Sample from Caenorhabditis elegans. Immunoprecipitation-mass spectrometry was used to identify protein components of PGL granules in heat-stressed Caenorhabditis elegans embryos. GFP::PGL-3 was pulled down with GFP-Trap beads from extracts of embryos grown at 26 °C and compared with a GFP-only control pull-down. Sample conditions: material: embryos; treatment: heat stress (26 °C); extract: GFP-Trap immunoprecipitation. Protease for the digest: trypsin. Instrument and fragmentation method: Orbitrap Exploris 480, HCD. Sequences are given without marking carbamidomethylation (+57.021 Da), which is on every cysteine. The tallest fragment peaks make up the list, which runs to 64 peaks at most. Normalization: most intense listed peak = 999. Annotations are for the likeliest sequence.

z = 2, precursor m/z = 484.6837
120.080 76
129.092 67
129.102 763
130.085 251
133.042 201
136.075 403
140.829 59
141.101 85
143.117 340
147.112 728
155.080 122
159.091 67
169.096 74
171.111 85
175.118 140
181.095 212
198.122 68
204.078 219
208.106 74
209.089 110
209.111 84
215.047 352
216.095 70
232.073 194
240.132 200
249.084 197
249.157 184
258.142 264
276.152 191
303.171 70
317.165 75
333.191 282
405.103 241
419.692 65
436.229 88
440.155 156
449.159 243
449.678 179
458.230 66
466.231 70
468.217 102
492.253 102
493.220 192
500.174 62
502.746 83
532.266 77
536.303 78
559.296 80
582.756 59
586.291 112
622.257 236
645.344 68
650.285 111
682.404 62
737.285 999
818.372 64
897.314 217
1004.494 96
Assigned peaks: 737.285 (y5), 129.102 (y1-H2O), 147.112 (y1), 333.191 (y2), 130.085 (y1-NH3), 449.159 (y6 2+), 405.103 (int. CDE), 622.257 (y4), 204.078 (a2), 897.314 (y6), 133.042 (imm C(cam)), 232.073 (b2), 493.220 (y3), 440.155 (y6-H2O 2+), 159.091 (imm W)
Proposed sequence: ACDECWK [secure]
Monoisotopic mass: 967.3528 Da
Explained intensity: 49%
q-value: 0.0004
Stretches of unproven order: none